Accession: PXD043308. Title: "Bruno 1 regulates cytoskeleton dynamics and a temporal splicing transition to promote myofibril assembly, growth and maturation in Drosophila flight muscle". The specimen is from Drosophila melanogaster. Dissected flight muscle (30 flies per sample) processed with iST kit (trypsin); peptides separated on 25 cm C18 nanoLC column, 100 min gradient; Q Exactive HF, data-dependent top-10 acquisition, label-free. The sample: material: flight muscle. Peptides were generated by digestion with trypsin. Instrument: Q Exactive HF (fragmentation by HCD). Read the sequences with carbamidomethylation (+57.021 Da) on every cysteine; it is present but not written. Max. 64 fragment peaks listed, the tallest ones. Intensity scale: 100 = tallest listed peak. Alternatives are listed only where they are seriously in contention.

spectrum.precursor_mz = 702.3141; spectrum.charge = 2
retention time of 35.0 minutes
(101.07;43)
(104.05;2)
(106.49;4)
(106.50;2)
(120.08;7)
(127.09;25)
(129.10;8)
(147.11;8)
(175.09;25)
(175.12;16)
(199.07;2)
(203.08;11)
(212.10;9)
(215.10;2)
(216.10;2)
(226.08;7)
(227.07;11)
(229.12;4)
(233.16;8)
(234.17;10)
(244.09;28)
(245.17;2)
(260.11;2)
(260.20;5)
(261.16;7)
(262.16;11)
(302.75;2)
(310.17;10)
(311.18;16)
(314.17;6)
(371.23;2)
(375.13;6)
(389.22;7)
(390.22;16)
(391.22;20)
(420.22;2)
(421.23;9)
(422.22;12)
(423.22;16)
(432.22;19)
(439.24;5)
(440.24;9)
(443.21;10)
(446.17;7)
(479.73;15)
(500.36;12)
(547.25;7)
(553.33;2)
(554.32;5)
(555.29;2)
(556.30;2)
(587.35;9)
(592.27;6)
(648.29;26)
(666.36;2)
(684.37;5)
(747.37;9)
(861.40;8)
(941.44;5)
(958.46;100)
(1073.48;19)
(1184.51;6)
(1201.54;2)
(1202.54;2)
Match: AMQDPNVTDQER
Certainty: almost certain
Close rivals: -
Molecular formula: C55H90N18O23S
Calculated monoisotopic mass: 1402.6147 Da
Intensity explained: 54%
Bond coverage: 9 of 11
Observed mass: 1402.614 Da
Stretches of unproven order: A1-M2, Q10-E11
Ion assignments:
- Q immonium, 101.07
- M immonium, 104.05
- a2, 175.09
- y1, 175.12
- b2, 203.08
- internal PN, 212.10
- internal QD-CO, 216.10
- internal QD, 244.09
- internal MQ, 260.11
- internal MQD, 375.13
- y3, 432.22
- b4, 446.17
- y8²⁺, 479.73
- y4, 547.25
- y10-H2O²⁺, 592.27
- y5, 648.29
- y6, 747.37
- y7, 861.40
- y8, 958.46
- y9, 1073.48
- y10-NH3, 1184.51
- y10, 1201.54
- y10 13C, 1202.54